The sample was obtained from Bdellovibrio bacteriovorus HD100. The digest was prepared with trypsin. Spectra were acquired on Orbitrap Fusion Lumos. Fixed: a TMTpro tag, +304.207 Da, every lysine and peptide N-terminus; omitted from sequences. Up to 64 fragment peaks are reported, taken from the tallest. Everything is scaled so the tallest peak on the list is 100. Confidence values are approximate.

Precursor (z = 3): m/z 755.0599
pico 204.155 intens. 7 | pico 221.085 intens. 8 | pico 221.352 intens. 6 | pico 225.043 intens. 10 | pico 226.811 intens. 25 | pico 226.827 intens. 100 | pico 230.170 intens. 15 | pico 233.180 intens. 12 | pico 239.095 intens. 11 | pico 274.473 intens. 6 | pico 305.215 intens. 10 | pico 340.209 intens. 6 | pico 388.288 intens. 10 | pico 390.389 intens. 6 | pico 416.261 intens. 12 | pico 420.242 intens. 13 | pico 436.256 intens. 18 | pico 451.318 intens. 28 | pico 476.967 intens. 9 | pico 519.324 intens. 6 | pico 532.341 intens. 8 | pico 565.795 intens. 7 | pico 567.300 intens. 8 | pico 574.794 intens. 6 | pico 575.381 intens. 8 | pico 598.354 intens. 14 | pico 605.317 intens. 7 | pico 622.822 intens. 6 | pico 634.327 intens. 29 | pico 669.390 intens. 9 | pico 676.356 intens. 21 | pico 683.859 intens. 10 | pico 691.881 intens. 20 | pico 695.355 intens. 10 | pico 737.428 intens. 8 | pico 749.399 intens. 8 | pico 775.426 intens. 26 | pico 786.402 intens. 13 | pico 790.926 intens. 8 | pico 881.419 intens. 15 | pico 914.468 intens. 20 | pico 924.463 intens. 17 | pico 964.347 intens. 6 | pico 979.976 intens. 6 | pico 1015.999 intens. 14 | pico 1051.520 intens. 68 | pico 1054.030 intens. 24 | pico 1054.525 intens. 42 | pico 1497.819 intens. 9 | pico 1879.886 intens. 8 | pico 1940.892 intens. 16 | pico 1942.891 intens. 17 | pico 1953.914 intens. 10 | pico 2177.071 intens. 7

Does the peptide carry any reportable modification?
No.

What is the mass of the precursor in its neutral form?
In daltons, 2262.158, from (m/z − 1.00728) × 3.

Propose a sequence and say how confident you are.
MMGAADEEKFEVAAR
Posterior probability: 99%
Lower-ranked matches: none

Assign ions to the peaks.
416.261 y4, 691.881 y9++, 749.399 y10++, 914.468 y14++, 436.256 b1, 567.300 b2, 695.355 b4, 881.419 b6, 786.402 b9++, 924.463 b11++, 305.215 whole tag

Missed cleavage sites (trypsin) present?
The enzyme failed to cut after K9, giving a count of 1.

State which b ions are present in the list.
b1, b2, b4, b6, b9 and b11.